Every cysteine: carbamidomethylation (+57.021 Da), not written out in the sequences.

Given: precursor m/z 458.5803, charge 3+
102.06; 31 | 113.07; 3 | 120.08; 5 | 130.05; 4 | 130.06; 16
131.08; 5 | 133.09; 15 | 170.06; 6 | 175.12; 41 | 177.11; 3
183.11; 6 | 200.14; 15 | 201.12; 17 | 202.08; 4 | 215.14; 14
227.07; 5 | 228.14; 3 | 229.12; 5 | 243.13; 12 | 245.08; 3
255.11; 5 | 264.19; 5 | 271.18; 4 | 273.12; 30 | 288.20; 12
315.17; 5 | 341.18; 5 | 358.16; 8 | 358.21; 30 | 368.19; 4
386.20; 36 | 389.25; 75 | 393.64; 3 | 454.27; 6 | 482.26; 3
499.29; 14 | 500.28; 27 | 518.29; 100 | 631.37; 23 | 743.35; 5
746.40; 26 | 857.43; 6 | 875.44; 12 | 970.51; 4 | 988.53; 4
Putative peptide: ASNILEDLETLR (prob. 99%)
Monoisotopic mass: 1372.7198 Da
Precursor mass error: -0.5 ppm
Bonds covered: 9 of 11
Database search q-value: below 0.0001
Measured neutral mass: 1372.719 Da
Labelled peaks: Imm-E 102.06; a2 131.08; y1 175.12; internal-NI-CO 200.14; internal-DL-CO 201.12; internal-SN 202.08; internal-TL 215.14; internal-ED-H2O 227.07; internal-NI 228.14; internal-DL 229.12; internal-LE 243.13; internal-ED 245.08; b3-H2O 255.11; y2-NH3 271.18; b3 273.12; y2 288.20; internal-SNI 315.17; a4 358.21; b4-H2O 368.19; b4 386.20; y3 389.25; b5-NH3 482.26; b5 499.29; y4-H2O 500.28; y4 518.29; y5 631.37; b7 743.35; y6 746.40; y7-H2O 857.43; y7 875.44; y8-H2O 970.51; y8 988.53

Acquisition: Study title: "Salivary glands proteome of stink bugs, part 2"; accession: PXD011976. Material from Nezara viridula was analysed. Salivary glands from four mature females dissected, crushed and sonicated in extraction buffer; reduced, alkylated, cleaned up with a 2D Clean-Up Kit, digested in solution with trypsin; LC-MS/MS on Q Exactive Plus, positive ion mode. Experimental condition: material: salivary glands; sex and stage: mature female; extract: soluble protein extract, trypsin digest. Protein digestion was performed with trypsin. The instrument was Q Exactive Plus.